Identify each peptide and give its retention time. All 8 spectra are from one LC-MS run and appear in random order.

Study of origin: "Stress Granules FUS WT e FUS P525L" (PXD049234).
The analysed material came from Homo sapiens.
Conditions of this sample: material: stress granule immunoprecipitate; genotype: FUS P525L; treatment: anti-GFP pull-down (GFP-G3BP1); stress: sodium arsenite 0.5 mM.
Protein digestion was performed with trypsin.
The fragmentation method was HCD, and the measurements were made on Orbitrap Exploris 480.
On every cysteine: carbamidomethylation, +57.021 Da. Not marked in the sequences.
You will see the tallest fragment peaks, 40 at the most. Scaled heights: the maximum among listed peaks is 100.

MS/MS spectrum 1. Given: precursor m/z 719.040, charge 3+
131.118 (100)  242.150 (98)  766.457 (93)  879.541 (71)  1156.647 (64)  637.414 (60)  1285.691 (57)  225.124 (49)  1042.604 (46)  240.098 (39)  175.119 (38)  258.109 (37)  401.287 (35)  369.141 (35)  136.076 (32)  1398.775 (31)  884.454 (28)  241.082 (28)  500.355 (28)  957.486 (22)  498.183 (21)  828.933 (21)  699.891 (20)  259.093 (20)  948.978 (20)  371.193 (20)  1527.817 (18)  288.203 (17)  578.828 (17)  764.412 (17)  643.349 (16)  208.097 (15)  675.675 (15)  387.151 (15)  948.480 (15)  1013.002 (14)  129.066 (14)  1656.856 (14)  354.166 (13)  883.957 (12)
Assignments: y1 = 175.119 | y2 = 288.203 | y3 = 401.287 | y4 = 500.355 | y5 = 637.414 | y6 = 766.457 | y7 = 879.541 | y8 = 1042.604 | y9 = 1156.647 | y9++ = 578.828 | y10 = 1285.691 | y10++ = 643.349 | y11 = 1398.775 | y11++ = 699.891 | y12 = 1527.817 | y12++ = 764.412 | y13 = 1656.856 | y13++ = 828.933 | y15++ = 957.486 | b2 = 242.150 | b3 = 371.193 | y14-H2O++ = 883.957 | y14-NH3++ = 884.454 | y15-H2O++ = 948.480 | y15-NH3++ = 948.978 | y16-NH3++ = 1013.002 | b2-NH3 = 225.124 | b3-NH3 = 354.166 | int. QE-H2O = 240.098 | int. EE-H2O = 241.082 | int. QE = 258.109 | int. EE = 259.093 | int. EQE-H2O = 369.141 | int. EQE = 387.151 | imm Y = 136.076
Top candidate: LQEQEELENYIEHVLLR
Probability correct: 0.99
Retention time: 42.4 min

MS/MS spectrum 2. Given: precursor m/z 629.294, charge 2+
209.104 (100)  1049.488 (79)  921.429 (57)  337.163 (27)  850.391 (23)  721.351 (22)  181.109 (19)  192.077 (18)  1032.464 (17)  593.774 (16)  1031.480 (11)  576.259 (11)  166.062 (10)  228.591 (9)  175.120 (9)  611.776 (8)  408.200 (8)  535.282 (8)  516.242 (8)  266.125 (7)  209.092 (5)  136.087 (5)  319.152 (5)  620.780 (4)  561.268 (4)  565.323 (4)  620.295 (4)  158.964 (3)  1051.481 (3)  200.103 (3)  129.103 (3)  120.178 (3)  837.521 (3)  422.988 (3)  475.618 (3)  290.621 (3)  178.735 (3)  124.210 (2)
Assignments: y1 = 175.120 | y5 = 535.282 | y7 = 721.351 | y8 = 850.391 | y9 = 921.429 | y10 = 1049.488 | y11++ = 593.774 | b2 = 209.104 | b3 = 337.163 | b4 = 408.200 | y10-H2O = 1031.480 | y10-NH3 = 1032.464 | y10-H2O++ = 516.242 | b3-H2O = 319.152 | b6-H2O = 576.259 | a2 = 181.109 | parent-H2O++ = 620.295 | parent-NH3++ = 620.780 | int. QA = 200.103 | int. HQ = 266.125
Top candidate: AHQAEGESSSVR
Probability correct: 0.99
Retention time: 12.4 min

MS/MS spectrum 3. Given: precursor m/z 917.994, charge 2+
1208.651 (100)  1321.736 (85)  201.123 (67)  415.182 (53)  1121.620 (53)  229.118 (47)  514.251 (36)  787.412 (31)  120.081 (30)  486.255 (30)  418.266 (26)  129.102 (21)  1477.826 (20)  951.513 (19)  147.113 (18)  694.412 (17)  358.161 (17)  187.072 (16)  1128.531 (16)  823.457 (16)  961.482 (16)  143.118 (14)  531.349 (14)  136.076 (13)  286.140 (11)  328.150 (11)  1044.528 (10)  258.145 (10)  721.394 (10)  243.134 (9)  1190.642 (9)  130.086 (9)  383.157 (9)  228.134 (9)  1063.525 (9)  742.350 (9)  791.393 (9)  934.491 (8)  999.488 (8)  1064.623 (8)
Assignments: y1 = 147.113 | y4 = 418.266 | y5 = 531.349 | y6 = 694.412 | y7 = 823.457 | y8 = 951.513 | y10 = 1121.620 | y11 = 1208.651 | y12 = 1321.736 | y14 = 1477.826 | b2 = 229.118 | b3 = 358.161 | b4 = 415.182 | b5 = 514.251 | y1-H2O = 129.102 | y1-NH3 = 130.086 | y8-NH3 = 934.491 | y11-H2O = 1190.642 | a2 = 201.123 | a5 = 486.255 | int. EG = 187.072 | int. LE = 243.134 | int. ISG = 258.145 | int. EGV = 286.140 | imm Y = 136.076
Top candidate: DLEGVISGLQEYLGTIK
Probability correct: 0.99
Looks chimeric with: AYHEQLSVAEITNACFEPANQMVK/3 at m/z 917.44, with b6 = 742.350 | y7 = 787.412 | b9 = 999.488 | y9 = 1063.525 | b10 = 1128.531
Retention time: 45.4 min

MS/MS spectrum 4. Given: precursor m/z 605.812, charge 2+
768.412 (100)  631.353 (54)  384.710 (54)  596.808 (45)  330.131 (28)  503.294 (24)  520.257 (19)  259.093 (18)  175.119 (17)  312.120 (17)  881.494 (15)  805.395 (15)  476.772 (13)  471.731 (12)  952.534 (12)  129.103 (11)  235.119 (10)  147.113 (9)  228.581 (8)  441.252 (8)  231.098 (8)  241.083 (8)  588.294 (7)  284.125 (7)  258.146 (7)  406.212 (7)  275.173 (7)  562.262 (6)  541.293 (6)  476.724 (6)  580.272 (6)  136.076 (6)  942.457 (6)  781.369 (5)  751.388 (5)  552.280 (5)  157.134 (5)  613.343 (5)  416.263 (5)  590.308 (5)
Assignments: y1 = 175.119 | y3 = 416.263 | y4 = 503.294 | y5 = 631.353 | y6 = 768.412 | y6++ = 384.710 | y7 = 881.494 | y7++ = 441.252 | y8 = 952.534 | y8++ = 476.772 | y9++ = 541.293 | b2 = 259.093 | b3 = 330.131 | b5 = 580.272 | y5-H2O = 613.343 | y6-NH3 = 751.388 | b2-H2O = 241.083 | b3-H2O = 312.120 | b5-H2O = 562.262 | a2 = 231.098 | a5 = 552.280 | parent-H2O++ = 596.808
Top candidate: EEAIHQSQLR
Probability correct: 0.99
Retention time: 15.4 min

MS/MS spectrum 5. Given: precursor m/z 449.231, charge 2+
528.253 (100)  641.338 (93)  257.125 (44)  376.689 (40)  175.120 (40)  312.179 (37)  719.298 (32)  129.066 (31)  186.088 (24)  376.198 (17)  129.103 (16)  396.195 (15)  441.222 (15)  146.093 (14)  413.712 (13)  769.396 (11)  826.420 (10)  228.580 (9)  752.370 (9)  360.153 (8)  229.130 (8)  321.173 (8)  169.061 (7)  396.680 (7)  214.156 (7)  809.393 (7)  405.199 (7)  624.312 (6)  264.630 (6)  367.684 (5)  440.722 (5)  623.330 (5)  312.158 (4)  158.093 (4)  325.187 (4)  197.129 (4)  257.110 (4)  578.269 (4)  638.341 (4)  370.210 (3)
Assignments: y1 = 175.120 | y2 = 312.179 | y3 = 441.222 | y4 = 528.253 | y4++ = 264.630 | y5 = 641.338 | y5++ = 321.173 | y6 = 769.396 | y7 = 826.420 | y7++ = 413.712 | b2 = 129.066 | b3 = 257.125 | b4 = 370.210 | y1-NH3 = 158.093 | y5-H2O = 623.330 | y5-NH3 = 624.312 | y6-NH3 = 752.370 | y6-H2O++ = 376.198 | y6-NH3++ = 376.689 | y7-NH3 = 809.393 | y7-NH3++ = 405.199 | a3 = 229.130 | parent-NH3++ = 440.722 | int. GQ = 186.088
Top candidate: AGQLSEHR
Probability correct: 0.99
Retention time: 12.6 min

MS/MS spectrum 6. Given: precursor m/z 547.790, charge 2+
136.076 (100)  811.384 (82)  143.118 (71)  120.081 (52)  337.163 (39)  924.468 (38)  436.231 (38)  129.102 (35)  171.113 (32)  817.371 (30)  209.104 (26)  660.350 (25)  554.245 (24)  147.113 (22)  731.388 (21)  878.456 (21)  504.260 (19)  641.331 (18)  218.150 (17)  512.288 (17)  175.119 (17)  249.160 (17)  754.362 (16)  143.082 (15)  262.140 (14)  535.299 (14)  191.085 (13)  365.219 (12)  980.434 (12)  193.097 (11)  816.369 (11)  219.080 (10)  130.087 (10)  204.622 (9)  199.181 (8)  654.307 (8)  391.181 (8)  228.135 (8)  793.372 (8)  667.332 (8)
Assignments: y1 = 147.113 | y2 = 262.140 | y3 = 391.181 | y4 = 554.245 | y5 = 667.332 | y6 = 754.362 | y7 = 811.384 | y8 = 924.468 | b2 = 171.113 | y1-H2O = 129.102 | y1-NH3 = 130.087 | y7-H2O = 793.372 | a2 = 143.118 | imm Y = 136.076
Top candidate: GLLGSIYEDK
Probability correct: 0.99
Retention time: 28.2 min

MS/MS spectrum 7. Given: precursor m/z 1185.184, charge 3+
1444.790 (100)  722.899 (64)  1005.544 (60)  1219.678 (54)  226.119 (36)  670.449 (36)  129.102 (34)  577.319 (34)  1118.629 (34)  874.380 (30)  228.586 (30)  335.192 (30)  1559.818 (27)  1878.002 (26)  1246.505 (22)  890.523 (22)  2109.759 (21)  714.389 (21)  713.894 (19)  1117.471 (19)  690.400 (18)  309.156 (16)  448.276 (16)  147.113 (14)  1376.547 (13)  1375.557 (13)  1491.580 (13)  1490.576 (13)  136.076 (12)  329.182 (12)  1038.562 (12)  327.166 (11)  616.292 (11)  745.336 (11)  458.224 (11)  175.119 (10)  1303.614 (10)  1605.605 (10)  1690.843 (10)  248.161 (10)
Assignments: y1 = 147.113 | y2 = 248.161 | y3 = 335.192 | y4 = 448.276 | y5 = 577.319 | y6 = 690.400 | y8 = 890.523 | y9 = 1005.544 | y10 = 1118.629 | y11 = 1219.678 | y13 = 1444.790 | y13++ = 722.899 | y14 = 1559.818 | y15 = 1690.843 | b3 = 329.182 | b4 = 458.224 | b6 = 616.292 | b7 = 745.336 | b8 = 874.380 | b11 = 1117.471 | b12 = 1246.505 | b13 = 1375.557 | b14 = 1490.576 | b15 = 1605.605 | b19 = 2109.759 | y1-H2O = 129.102 | y13-H2O++ = 713.894 | y13-NH3++ = 714.389 | int. PQ = 226.119 | int. PQT-H2O = 309.156 | int. PQT = 327.166 | b14 13C = 1491.580
Top candidate: KEAEGTEEGGEEEDDEEMDPQTIDSLIELSTK
Probability correct: 0.99
Retention time: 38.5 min

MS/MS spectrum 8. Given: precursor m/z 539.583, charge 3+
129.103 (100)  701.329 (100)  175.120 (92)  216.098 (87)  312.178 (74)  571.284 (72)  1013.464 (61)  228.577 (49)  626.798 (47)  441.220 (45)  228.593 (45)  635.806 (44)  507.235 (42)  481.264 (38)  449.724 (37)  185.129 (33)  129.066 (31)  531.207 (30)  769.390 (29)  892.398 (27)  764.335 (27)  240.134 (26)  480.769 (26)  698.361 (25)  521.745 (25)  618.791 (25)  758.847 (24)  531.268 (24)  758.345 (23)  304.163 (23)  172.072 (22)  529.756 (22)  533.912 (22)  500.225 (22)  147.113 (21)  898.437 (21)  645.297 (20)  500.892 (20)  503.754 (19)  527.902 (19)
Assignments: y1 = 175.120 | y2 = 312.178 | y3 = 441.220 | y5 = 698.361 | y6 = 769.390 | y7 = 898.437 | y7++ = 449.724 | y8 = 1013.464 | y8++ = 507.235 | y9++ = 571.284 | y10++ = 635.806 | y11++ = 701.329 | y12++ = 758.345 | b2 = 216.098 | y10-H2O++ = 626.798 | parent-NH3+++ = 533.912 | y12++ 13C = 758.847
Top candidate: TNMEKDEAEKEHR
Probability correct: 0.99
Retention time: 12.8 min